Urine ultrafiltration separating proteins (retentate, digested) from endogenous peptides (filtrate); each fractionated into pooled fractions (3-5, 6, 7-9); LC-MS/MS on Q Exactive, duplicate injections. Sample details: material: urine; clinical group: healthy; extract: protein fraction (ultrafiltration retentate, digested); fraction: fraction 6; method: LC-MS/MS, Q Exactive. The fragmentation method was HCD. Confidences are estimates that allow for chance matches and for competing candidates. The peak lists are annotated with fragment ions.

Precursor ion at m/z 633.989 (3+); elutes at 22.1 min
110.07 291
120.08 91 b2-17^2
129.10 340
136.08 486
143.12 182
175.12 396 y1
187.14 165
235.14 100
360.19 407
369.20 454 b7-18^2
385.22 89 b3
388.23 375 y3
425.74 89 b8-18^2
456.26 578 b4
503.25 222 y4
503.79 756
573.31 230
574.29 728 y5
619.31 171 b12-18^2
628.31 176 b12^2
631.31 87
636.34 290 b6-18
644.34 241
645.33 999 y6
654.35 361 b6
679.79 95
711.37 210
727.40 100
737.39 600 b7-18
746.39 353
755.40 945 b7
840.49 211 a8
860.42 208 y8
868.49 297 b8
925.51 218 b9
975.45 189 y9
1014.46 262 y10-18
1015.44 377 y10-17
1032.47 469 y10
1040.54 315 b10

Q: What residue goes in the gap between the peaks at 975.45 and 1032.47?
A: Taking the difference yields 57.02, in agreement with glycine (G), residue mass 57.02.

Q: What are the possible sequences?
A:
#1 RVEAPTTLGDNTAAN[Deamidated]NVR	high

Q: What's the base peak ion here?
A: The ion at m/z 645.33 is y6, corresponding to the last 6 residues (AANNVR), charge 1+.

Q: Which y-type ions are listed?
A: y1, y3, y4, y5, y6, y8, y9 and y10.

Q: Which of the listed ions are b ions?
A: b3, b4, b6, b7, b8, b9, b10 and b12.

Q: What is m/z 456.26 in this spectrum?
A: m/z 456.26 = b4; the first 4 residues (RVEA), charge 1+.